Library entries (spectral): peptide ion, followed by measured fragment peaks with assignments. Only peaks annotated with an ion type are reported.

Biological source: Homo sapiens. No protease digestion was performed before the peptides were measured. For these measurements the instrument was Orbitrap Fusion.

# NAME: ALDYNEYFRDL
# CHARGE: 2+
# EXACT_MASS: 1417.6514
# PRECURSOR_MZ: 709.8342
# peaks
pico m/z 120.080, int. 1 = imm F
pico m/z 136.075, int. 4 = imm Y
pico m/z 157.133, int. 7 = a2
pico m/z 185.128, int. 4 = b2
pico m/z 247.129, int. 1 = y2
pico m/z 300.155, int. 3 = b3
pico m/z 403.229, int. 3 = y3
pico m/z 532.290, int. 1 = y4-H2O
pico m/z 550.299, int. 4 = y4
pico m/z 700.828, int. 4 = parent-H2O 2+
pico m/z 713.361, int. 8 = y5
pico m/z 842.406, int. 5 = y6
pico m/z 956.448, int. 13 = y7
pico m/z 1119.516, int. 11 = y8
pico m/z 1172.529, int. 2 = b9
pico m/z 1234.540, int. 17 = y9
pico m/z 1418.658, int. 100 = parent
Posterior probability: 99%